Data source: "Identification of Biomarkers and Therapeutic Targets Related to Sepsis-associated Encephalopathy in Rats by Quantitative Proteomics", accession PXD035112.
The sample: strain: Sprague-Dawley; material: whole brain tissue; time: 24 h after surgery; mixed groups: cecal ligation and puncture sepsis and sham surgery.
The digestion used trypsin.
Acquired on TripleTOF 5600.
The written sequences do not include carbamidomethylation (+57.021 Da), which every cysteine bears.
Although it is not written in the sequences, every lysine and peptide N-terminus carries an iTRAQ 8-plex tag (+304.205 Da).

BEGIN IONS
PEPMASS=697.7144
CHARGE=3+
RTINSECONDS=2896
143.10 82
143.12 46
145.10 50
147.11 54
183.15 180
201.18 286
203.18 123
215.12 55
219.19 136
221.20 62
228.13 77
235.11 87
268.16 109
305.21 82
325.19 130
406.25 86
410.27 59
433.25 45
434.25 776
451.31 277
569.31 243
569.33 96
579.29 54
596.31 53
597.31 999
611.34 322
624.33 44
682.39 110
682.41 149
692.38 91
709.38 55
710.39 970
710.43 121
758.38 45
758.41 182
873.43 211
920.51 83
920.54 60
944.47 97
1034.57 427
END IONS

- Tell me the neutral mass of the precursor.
  2090.121 Da. Working: subtract the proton mass 1.00728 from the m/z, then multiply by 3.

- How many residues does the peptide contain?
  Residues: 13.

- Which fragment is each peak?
  y1 +K	451.31
y2 +C	611.34
y3 +F	758.41
y4 +D	873.43
y5 +A	944.47
b1 +E	434.25
b2 +Y	597.31
b3 +L	710.39
b5 +PI	920.54
b7 +GG	1034.57
a1	406.25
a2	569.31
int(IGG)	228.13
int(PIG)	268.16
int(PIGG)	325.19
tag ion	305.21

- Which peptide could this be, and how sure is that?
  EYLPIGGLADFCK, 0.99